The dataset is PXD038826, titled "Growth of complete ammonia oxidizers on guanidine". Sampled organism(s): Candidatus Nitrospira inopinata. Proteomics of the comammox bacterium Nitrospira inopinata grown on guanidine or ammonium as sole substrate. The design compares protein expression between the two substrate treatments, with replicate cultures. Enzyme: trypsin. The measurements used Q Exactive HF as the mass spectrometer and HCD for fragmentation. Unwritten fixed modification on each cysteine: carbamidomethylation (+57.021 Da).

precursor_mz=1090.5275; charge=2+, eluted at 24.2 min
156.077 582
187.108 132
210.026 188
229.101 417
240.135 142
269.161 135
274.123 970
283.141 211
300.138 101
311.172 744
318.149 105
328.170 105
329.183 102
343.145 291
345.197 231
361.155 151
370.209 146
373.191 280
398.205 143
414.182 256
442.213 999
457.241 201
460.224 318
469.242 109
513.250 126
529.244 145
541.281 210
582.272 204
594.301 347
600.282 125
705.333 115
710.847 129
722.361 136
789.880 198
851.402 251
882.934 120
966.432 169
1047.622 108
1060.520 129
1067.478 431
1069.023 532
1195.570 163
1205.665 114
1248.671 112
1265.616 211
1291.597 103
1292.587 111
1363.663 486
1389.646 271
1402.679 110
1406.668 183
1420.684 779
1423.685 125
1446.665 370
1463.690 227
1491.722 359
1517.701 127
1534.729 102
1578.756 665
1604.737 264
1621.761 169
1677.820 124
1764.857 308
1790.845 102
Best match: unassigned
Neutral mass: 2179.040 Da